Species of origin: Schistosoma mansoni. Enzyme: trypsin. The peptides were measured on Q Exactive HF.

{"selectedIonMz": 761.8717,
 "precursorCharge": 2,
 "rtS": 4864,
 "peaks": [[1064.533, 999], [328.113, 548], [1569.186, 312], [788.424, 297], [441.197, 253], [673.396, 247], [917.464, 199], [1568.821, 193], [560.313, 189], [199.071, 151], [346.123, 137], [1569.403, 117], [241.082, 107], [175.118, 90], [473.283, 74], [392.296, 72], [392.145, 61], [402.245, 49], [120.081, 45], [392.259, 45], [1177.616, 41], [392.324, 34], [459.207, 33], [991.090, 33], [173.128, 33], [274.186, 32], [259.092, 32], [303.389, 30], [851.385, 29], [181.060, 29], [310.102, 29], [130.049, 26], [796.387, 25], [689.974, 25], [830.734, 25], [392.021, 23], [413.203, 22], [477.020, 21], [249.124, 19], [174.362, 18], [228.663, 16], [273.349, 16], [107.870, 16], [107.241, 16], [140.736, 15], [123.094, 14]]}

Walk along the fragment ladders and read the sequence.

With m/z 761.8717 and charge 2+, the precursor has a neutral mass of 1521.729 Da.

y ladder, read from the C-terminal end, beginning with water plus a proton (19.018):
y1 175.118: +156.100 = R
y2 274.186: +99.068 = V
y3 402.245: +128.059 = Q
y4 473.283: +71.038 = A
y5 560.313: +87.030 = S
y6 673.396: +113.083 = L/I
y7 788.424: +115.028 = D
y8 917.464: +129.040 = E
y9 1064.533: +147.069 = F
y10 1177.616: +113.083 = L/I
Remaining mass between the last y ion and MH+: 345.12 = residues not identified by this step

The b ladder begins at 1.007 (a proton) and is read from the N-terminus:
b1 130.049: +129.042 = possibly E
b2 259.092: +129.043 = E
b3 346.123: +87.031 = S
b4 459.207: +113.084 = L/I

From these steps alone: [129.042]ESLFEDLSAQVR. I and L are not distinguished.

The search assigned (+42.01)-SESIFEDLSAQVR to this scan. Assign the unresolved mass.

129.042 Da is (+42.01)-S, whose residues add up to 129.043.
Total: 1521.731 Da calculated, 1521.729 Da from the precursor.

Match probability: 0.99
Fragment ions: 120.081 is imm. F; 130.049 is b1; 175.118 is y1; 241.082 is b2-H2O; 259.092 is b2; 274.186 is y2; 328.113 is b3-H2O; 346.123 is b3; 392.145 is internal FED; 402.245 is y3; 441.197 is b4-H2O; 459.207 is b4; 473.283 is y4; 560.313 is y5; 673.396 is y6; 788.424 is y7; 917.464 is y8; 1064.533 is y9; 1177.616 is y10